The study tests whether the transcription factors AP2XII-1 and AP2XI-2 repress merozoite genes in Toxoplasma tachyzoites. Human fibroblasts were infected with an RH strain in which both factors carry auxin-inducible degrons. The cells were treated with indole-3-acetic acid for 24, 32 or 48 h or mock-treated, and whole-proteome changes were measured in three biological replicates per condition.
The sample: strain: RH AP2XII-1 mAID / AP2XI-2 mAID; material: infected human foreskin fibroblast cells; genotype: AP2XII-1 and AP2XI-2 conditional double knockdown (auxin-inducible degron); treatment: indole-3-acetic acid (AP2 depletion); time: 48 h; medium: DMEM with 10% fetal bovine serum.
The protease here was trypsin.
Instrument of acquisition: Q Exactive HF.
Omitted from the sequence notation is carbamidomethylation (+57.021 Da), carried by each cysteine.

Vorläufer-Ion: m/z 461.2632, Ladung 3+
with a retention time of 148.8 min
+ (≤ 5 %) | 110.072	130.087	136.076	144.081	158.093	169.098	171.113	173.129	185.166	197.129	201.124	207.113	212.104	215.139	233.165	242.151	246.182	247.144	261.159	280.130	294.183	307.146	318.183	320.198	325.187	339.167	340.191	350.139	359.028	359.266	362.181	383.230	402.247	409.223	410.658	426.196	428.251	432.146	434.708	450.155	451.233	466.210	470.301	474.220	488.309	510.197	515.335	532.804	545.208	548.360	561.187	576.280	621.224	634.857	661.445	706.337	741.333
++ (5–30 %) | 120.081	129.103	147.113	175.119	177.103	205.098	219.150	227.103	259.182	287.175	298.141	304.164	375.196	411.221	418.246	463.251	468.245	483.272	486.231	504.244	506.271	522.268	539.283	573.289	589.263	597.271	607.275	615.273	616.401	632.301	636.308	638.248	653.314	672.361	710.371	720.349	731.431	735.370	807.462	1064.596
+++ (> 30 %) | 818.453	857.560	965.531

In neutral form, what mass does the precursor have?
First m/z − 1.00728, then × 3: 1380.768 Da.

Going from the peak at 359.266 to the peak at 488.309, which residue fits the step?
gap=129.043; residue=glutamate (E); residue mass=129.043

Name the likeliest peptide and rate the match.
LGFVFSDKELVK
ID confidence: 99%

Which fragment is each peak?
147.113 [y1], 246.182 [y2], 359.266 [y3], 488.309 [y4], 616.401 [y5], 731.431 [y6], 965.531 [y8], 483.272 [y8(2+)], 1064.596 [y9], 532.804 [y9(2+)], 171.113 [b2], 318.183 [b3], 129.103 [y1-H2O], 130.087 [y1-NH3], 470.301 [y4-H2O], 304.164 [internal GFV], 350.139 [internal FSD], 451.233 [internal GFVF], 120.081 [imm(F)]

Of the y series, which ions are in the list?
y1, y2, y3, y4, y5, y6, y8 and y9.

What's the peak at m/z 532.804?
Peak m/z 532.804 -> y9(2+): the last 9 residues (VFSDKELVK), charge 2+.

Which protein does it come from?
26S proteasome non-ATPase regulatory subunit,putative (BN1205_036040, A0A125YZK1, Toxoplasma gondii), residues 177 to 188.